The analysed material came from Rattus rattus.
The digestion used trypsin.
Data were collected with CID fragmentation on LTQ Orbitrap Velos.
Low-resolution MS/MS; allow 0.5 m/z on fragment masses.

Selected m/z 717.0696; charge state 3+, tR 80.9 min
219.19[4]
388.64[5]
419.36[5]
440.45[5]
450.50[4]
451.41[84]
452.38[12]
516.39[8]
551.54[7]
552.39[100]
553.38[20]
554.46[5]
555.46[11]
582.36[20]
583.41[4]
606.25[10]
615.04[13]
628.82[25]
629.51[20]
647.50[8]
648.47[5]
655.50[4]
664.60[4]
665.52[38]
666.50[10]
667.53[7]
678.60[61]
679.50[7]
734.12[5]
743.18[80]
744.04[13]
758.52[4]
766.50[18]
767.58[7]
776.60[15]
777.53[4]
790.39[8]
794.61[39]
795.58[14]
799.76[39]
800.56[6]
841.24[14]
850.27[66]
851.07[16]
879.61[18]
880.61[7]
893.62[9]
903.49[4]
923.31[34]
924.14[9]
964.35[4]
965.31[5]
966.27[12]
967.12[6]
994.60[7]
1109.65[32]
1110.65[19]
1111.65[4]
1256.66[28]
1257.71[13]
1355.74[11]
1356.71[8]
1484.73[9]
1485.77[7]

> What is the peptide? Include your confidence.
[iTRAQ8plex]-NYIALDDFVELTK[iTRAQ8plex]
Reliability: 99%

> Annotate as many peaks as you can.
451.41,y1+
552.39,y2+
665.52,y3+
794.61,y4+
893.62,y5+
419.36,b1+
582.36,b2+
766.50,b4+
879.61,b5+
994.60,b6+
1109.65,b7+
555.46,b7++
1256.66,b8+
628.82,b8++
1355.74,b9+
678.60,b9++
1484.73,b10+
743.18,b10++
799.76,b11++
850.27,b12++
647.50,y3-H2O+
734.12,b10-H2O++
790.39,b11-H2O++
841.24,b12-H2O++
452.38,y1+ isotope
553.38,y2+ isotope
583.41,b2+ isotope
666.50,y3+ isotope
767.58,b4+ isotope
795.58,y4+ isotope
880.61,b5+ isotope
1110.65,b7+ isotope
1257.71,b8+ isotope
1356.71,b9+ isotope
1485.77,b10+ isotope

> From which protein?
Wolframin ER transmembrane glycoprotein (Wfs1, E9PT53, Rattus norvegicus), residues 294 to 306.